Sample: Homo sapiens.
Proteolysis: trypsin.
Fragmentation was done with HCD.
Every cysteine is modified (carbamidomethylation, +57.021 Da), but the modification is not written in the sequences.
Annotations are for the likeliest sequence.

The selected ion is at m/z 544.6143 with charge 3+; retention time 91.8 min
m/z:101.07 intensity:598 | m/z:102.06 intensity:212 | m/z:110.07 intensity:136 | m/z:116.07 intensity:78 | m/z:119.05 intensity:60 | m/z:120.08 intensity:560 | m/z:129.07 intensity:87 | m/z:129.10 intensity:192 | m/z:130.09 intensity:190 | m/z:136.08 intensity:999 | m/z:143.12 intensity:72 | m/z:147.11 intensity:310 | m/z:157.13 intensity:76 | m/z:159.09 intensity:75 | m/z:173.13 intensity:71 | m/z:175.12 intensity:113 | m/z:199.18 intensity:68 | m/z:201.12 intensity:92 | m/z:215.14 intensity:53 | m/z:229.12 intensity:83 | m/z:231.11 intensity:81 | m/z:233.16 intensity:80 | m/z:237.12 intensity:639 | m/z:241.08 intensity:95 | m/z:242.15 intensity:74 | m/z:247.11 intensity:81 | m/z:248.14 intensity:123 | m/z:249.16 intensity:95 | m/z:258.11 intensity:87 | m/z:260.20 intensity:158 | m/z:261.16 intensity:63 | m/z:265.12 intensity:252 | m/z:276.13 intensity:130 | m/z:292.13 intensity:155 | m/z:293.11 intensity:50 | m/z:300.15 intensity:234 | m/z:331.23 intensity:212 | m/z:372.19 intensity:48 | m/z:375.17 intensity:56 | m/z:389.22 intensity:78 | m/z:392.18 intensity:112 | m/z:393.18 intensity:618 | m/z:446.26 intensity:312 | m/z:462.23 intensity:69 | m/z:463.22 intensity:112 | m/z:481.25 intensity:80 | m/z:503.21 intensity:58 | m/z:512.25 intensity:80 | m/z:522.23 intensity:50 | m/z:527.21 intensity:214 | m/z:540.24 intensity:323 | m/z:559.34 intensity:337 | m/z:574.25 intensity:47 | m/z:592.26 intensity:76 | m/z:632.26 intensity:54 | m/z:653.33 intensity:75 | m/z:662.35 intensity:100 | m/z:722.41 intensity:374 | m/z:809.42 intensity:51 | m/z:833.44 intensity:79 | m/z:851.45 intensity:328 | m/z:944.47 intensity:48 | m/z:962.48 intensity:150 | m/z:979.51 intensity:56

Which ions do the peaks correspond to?
101.07: imm(Q), 102.06: imm(E), 120.08: imm(F), 129.10: y1-H2O+, 130.09: y1-NH3+, 136.08: imm(Y), 147.11: y1+, 201.12: internal-LD-CO, 229.12: internal-LD, 233.16: internal-FL-CO, 237.12: a2+, 242.15: internal-LQ, 247.11: b2-H2O+, 248.14: internal-QF-CO, 258.11: internal-QE, 260.20: y2+, 261.16: internal-FL, 265.12: b2+, 276.13: internal-QF, 292.13: internal-YQ, 293.11: internal-EY, 300.15: internal-LDA, 331.23: y3+, 375.17: b3-H2O+, 389.22: internal-QFL, 392.18: internal-YLD, 393.18: b3+, 446.26: y4+, 463.22: internal-YLDA, 481.25: y8-H2O++, 512.25: a4+, 522.23: b4-H2O+, 540.24: b4+, 559.34: y5+, 653.33: b5+, 722.41: y6+, 833.44: y7-H2O+, 851.45: y7+, 962.48: y8-NH3+, 979.51: y8+

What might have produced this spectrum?
TYQFLQEYLDAIK, 99%

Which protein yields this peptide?
Serpin B4 (SERPINB4, P48594), residues 112 to 124.

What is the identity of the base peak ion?
At m/z 136.08: imm(Y), corresponding to the immonium ion of tyrosine.